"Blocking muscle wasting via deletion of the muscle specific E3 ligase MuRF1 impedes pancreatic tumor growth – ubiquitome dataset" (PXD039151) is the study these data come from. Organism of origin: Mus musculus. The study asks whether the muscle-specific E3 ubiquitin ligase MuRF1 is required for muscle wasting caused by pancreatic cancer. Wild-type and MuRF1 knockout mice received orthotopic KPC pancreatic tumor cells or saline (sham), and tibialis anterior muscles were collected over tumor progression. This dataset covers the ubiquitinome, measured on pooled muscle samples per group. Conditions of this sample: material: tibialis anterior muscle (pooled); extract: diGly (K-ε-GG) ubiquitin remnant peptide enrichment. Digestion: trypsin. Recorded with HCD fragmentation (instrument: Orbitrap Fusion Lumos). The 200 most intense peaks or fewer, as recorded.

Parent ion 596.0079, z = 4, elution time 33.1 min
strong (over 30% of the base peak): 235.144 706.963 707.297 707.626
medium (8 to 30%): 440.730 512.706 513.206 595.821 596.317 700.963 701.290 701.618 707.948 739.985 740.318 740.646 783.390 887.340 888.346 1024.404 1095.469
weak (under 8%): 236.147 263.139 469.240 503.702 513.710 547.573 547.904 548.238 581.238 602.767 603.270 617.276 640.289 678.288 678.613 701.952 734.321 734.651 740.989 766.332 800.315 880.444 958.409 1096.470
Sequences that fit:
- YVSFEDRHWHHSC(+57.02)FSC(+57.02)AR	fairly high, 90%
Modifications: carbamidomethylation on C13 and carbamidomethylation on C16
Chemical formula: C104H141N33O29S2
Bond coverage: 8 of 17
Protein: Four and a half LIM domains protein 3 (Fhl3, Q9R059)
Position in protein: 245-262
Protein's organism: Mus musculus
Observed mass: 2380.002 Da
Order not shown by the fragments: S3-D6, R7-W9, F14-R18
Ion assignments: a2 235.144, a2 iso1 236.147, b2 263.139, y8-H2O++ 503.702, y8++ 512.706, y8++ iso1 513.206, y8++ iso2 513.710, y12+++ 547.573, y12+++ iso1 547.904, int. WHHS 548.238, y9++ 581.238, y5 640.289, y16+++ 706.963, y16+++ iso1 707.297, y16+++ iso2 707.626, y17+++ 739.985, y17+++ iso1 740.318, y17+++ iso2 740.646, y6 800.315, y7 887.340, y7 iso1 888.346, y8 1024.404